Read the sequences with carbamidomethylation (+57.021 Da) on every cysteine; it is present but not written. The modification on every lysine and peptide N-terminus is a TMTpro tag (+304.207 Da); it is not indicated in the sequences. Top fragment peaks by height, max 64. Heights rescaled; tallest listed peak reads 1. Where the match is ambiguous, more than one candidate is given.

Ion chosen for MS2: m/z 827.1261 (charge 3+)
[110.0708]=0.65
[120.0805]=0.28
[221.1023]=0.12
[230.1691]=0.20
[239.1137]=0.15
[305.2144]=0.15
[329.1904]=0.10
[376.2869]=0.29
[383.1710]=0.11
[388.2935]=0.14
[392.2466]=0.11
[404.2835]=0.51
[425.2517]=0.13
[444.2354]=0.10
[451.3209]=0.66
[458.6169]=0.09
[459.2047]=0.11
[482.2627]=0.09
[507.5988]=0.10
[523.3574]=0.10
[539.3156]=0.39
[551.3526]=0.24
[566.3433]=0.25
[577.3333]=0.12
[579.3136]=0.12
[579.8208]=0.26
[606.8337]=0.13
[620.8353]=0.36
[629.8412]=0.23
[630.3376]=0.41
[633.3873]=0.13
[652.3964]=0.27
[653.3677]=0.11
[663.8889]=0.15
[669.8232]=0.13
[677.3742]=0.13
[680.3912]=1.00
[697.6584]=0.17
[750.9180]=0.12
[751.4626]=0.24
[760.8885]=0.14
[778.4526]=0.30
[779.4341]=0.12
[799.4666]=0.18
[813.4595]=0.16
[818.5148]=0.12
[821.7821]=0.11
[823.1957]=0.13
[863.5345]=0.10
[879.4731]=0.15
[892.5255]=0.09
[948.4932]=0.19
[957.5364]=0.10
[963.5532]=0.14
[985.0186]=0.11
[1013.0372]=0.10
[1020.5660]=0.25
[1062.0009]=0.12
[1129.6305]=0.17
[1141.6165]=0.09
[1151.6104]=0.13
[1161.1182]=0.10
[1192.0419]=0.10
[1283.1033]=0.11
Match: SFPAAIEHTIQ[Deamidated]WARDK, 0.70 or SFPAAIEHTIQWAR[Deamidated]DK, 0.15 or SFPAAIEHTIQWARDK with an M+1 precursor, 0.05
From protein: Ubiquitin-like modifier-activating enzyme 6 (UBA6, A0AVT1) | Residues: 629-644 | Protein's organism: Homo sapiens | Precursor neutral mass: 2478.356 Da
Assigned peaks under the best match: 110.0708 -> immonium H | 120.0805 -> immonium F | 305.2144 -> cleaved tag | 392.2466 -> b1 | 451.3209 -> y1 | 482.2627 -> int. PAAIE | 539.3156 -> b2 | 566.3433 -> y2 | 579.3136 -> b8++ | 620.8353 -> b9-H2O++ | 629.8412 -> b9++ | 653.3677 -> y8-NH3++ | 677.3742 -> b10-H2O++ | 750.9180 -> b11++ | 778.4526 -> b5 | 879.4731 -> b13++ | 948.4932 -> b14-H2O++ | 1020.5660 -> b7

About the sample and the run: Sample organism: Homo sapiens. Recorded for this sample: run type: fraction series; material: spinal cord tissue; extract: high-pH reversed-phase peptide fraction; fraction: 06. Digest: trypsin. The instrument was Orbitrap Astral, and the fragmentation method was HCD.